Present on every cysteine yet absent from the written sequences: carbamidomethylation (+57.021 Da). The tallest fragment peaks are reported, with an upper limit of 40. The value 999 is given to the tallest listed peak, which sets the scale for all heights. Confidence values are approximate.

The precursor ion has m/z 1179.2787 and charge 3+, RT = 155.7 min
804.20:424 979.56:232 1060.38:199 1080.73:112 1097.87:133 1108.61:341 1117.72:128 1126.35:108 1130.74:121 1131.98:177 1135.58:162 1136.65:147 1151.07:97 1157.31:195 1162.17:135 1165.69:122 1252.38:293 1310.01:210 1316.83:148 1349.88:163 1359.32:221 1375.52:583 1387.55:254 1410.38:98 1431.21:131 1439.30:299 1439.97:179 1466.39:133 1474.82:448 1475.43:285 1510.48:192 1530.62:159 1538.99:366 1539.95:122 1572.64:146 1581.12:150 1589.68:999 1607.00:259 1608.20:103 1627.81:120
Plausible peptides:
1) NMITGAAQMDGAILVVSAADGPMPQTREHILLSK, probability 90%
Modifications: none | Formula: C151H255N43O48S3 | Error: +4.1 ppm | Share of listed intensity explained: 53% | From protein: Elongation factor Tu (tuf, P33166) | Taxon: Bacillus subtilis | Measured neutral mass: 3534.814 Da
Explained peaks:
- 1607.00: y14
- 804.20: y14 2+
- 1131.98: y21 2+
- 1252.38: y24 2+
- 1310.01: y25 2+
- 1375.52: y26 2+
- 1439.30: y27 2+
- 1474.82: y28 2+
- 1510.48: y29 2+
- 1589.68: y31 2+
- 1097.87: y32 3+
- 1387.55: b14
- 1130.74: b33 3+
- 1538.99: y30 2+ or b30 2+

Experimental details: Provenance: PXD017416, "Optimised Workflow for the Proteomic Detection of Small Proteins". The sample was sourced from Bacillus subtilis subsp. subtilis str. 168. Experimental condition: strain: 168 trp+; material: cells; extract: Lys-C digest; method: LTQ Orbitrap Elite, CID. Fragmentation was carried out by CID. Fragments were measured at unit resolution, so match them within 0.5 m/z.